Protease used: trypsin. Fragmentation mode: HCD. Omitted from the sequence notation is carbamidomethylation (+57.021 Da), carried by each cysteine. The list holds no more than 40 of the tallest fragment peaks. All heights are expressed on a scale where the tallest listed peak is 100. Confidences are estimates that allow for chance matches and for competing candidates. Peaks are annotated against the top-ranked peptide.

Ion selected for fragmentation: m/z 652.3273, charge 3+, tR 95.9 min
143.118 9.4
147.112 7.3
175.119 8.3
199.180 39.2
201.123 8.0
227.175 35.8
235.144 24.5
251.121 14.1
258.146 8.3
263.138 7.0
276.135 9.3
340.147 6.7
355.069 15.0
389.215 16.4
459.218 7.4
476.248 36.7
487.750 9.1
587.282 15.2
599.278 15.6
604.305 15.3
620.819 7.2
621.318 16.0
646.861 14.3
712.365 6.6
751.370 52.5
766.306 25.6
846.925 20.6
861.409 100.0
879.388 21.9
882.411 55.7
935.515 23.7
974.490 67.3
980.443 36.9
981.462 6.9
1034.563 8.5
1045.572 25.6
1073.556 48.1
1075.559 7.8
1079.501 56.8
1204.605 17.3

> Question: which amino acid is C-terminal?
Lysine, written K.

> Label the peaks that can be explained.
{"147.112": "y1", "201.123": "int(VT)", "235.144": "a2", "258.146": "y2-NH3", "263.138": "b2", "276.135": "int(FQ)", "389.215": "y3", "459.218": "y4-NH3", "476.248": "y4", "487.750": "b8 2+", "587.282": "y5-NH3", "604.305": "y5", "751.370": "y6", "846.925": "y14 2+", "861.409": "b7", "882.411": "y7", "974.490": "b8", "1045.572": "a9", "1073.556": "b9", "1204.605": "b10"}

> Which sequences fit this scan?
YVTRPEDLVMFQSNQK
Match confidence: very strong
Alternative assignments: -

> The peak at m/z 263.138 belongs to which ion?
The signal at m/z 263.138 corresponds to b2, namely the first 2 residues (YV), charge 1+.

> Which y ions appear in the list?
y1, y3, y4, y5, y6, y7 and y14.

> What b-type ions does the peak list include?
b2, b7, b8, b9 and b10.

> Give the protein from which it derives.
D,D-heptose 1,7-bisphosphate phosphatase (hisB, Q6MJ42, Bdellovibrio bacteriovorus), residues 60 to 75.